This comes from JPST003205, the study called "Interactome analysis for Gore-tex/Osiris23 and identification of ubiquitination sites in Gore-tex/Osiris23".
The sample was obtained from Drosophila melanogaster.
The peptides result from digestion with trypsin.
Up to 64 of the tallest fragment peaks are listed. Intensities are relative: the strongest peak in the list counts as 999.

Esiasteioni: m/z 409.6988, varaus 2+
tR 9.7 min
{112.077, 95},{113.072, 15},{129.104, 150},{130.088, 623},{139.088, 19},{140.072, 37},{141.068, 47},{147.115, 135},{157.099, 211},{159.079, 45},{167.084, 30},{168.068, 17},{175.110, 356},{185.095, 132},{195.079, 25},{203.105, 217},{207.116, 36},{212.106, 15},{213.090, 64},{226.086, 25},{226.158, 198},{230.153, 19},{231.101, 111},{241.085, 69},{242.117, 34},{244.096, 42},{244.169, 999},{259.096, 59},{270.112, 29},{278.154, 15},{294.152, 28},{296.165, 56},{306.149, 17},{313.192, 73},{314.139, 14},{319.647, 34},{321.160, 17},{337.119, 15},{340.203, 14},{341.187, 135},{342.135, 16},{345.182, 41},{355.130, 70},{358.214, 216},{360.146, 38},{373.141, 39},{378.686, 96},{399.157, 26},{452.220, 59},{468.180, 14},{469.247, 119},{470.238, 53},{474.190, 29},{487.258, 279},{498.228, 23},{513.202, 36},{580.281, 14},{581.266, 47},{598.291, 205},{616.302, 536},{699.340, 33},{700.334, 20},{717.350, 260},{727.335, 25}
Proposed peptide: TTEENPK
Confidence: 99%
Alternative assignments: none found
Modifications: none | Formula: C33H55N9O15 | Calculated monoisotopic mass: 817.3818 Da | Matched intensity: 79% | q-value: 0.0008 | Species: Drosophila melanogaster | Residues the ladder does not order: none
Peak labels: 244.169 y2; 130.088 y1-NH3; 616.302 y5; 175.110 a2; 487.258 y4; 717.350 y6; 203.105 b2; 358.214 y3; 598.291 y5-H2O; 226.158 y2-H2O; 129.104 y1-H2O; 341.187 y3-NH3; 147.115 y1; 185.095 b2-H2O; 469.247 y4-H2O; 231.101 TE internal; 355.130 EEN-H2O internal; 241.085 EE-H2O internal; 213.090 TE-H2O internal; 259.096 EE internal; 244.096 EN internal; 373.141 EEN internal; 360.146 TEE internal; 699.340 y6-H2O; 474.190 TEEN internal; 226.086 EN-H2O internal; 342.135 TEE-H2O internal; 212.106 NP internal; 340.203 y3-H2O; 314.139 b3-H2O